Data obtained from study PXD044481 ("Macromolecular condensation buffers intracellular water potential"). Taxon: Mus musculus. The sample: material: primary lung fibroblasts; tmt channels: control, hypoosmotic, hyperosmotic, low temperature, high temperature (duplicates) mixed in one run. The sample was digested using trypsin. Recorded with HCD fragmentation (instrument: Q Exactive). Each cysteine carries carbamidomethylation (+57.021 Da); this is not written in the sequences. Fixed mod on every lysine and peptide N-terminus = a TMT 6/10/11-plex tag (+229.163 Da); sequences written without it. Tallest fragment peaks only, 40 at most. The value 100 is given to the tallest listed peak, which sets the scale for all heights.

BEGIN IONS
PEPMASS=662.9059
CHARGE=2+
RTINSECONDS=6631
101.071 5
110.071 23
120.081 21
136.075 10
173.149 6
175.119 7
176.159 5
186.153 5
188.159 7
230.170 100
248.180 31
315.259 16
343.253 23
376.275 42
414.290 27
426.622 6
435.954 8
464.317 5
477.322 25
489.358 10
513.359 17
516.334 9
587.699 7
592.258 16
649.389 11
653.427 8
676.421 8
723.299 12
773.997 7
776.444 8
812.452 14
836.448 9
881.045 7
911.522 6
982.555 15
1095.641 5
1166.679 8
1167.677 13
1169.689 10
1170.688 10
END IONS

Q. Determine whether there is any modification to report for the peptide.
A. No, none.

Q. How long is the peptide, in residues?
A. 7 residues.

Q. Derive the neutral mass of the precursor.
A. Neutral mass: 1323.797 Da; formula: (m/z − 1.00728) × 2.

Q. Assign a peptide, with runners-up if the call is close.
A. LAVYCLK (confidence 99%)

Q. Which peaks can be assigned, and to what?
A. 136.08 imm Y | 230.17 whole tag | 315.26 a1 | 343.25 b1 | 376.28 y1 | 414.29 b2 | 489.36 y2 | 513.36 b3 | 649.39 y3 | 676.42 b4 | 812.45 y4 | 836.45 b5 | 911.52 y5 | 982.56 y6

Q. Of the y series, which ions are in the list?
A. y1, y2, y3, y4, y5 and y6.

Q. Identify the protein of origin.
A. DNA polymerase delta catalytic subunit (Pold1, P52431), residues 506 to 512.

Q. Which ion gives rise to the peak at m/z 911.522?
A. Assignment for m/z 911.522: y5, i.e. the last 5 residues (VYCLK), charge 1+.